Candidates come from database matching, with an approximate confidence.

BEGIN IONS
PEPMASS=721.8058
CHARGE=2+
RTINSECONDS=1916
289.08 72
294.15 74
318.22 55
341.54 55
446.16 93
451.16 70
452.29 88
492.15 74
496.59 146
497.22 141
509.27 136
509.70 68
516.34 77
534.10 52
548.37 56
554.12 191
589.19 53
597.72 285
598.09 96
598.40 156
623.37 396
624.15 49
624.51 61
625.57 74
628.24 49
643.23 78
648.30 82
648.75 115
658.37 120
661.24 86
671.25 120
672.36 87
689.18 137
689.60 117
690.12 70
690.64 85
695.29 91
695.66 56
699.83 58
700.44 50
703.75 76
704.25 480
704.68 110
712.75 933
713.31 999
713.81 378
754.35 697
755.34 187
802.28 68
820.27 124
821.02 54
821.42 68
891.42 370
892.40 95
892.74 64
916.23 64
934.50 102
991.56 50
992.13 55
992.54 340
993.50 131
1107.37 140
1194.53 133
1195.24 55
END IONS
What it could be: {"FTSDTHMNGYNR": 0.99}
Modified residues: none
Error: -5.1 ppm
Intensity explained: 53%
Taxon: Prymnesium parvum
Measured neutral mass: 1441.597 Da
Stretches of unproven order: N11-R12
Fragment matches: y2 289.08, b3-18 318.22, y7^2+ 446.16, b4 451.16, y3 452.29, y4-17 492.15, y4 509.27, b5-18 534.10, y9^2+ 554.12, y10^2+ 597.72, y5 623.37, y11^2+ 648.30, b6-18 671.25, b6 689.18, p-18^2+ 712.75, y6 754.35, y6 M+1 755.34, b7-18 802.28, b7 820.27, y7 891.42, y7 M+1 892.40, b8 934.50, b9 991.56, y8 992.54, y8 M+1 993.50, y9 1107.37, y10 1194.53

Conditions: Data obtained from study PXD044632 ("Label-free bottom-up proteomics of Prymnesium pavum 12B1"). Organism: Prymnesium parvum. Sample details: strain: 12B1; material: lyophilized cell pellet; extract: tryptic peptides (urea/SDS lysate). Enzyme: trypsin. The peptide ions were fragmented by CID; the mass spectrometer was Orbitrap Fusion. Fragment masses are of low resolution, good to about 0.5 m/z.